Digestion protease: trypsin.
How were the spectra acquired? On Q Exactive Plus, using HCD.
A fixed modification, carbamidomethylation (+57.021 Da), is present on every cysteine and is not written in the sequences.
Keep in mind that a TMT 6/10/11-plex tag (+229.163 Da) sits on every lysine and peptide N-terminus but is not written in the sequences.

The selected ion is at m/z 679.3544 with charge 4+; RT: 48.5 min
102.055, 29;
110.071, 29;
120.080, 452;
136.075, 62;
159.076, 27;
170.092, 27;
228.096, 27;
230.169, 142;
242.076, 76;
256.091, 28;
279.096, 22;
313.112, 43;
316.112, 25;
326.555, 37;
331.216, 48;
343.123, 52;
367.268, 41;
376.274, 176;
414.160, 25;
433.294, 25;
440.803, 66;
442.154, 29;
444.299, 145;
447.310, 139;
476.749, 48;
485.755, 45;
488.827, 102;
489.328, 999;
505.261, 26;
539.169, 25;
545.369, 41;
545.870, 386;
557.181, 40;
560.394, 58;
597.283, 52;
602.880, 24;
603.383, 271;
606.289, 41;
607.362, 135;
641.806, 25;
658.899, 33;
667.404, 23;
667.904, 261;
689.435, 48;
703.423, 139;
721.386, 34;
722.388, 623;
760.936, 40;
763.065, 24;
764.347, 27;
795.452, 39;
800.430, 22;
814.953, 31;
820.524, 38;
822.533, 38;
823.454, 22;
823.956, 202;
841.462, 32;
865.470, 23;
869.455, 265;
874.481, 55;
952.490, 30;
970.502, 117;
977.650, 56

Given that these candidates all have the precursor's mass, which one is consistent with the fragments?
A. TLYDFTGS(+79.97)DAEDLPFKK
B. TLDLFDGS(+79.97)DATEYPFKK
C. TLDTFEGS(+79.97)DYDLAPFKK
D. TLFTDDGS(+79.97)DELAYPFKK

The answer is TLYDFTGS(+79.97)DAEDLPFKK, option A. Matching the b and y ions to the spectrum gives 17 for A, 8 for B, 8 for C and 8 for D.

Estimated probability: 0.99
Assigned peaks:
y1 +K	376.274
y2 2+ +K	367.268
y3 2+ +F	440.803
y4 +P	977.650
y4 2+	489.328
y4 3+	326.555
y5 2+ +L	545.870
y6 2+ +D	603.383
y7 2+ +E	667.904
y8 2+ +A	703.423
y9 2+ +D	760.936
b1 +T	331.216
b2 +L	444.299
b3 +Y	607.362
b4 +D	722.388
b5 +F	869.455
b6 +T	970.502
y7-H2O 2+	658.899
y10-H3PO4 2+	795.452
y11-H3PO4 2+	823.956
y12-H3PO4 2+	874.481
b6-H2O	952.490
a5	841.462
int(TG)	159.076
int(YD)	279.096
int(DAE)	316.112
imm. E	102.055
imm. F	120.080
imm. Y	136.075
intact tag	230.169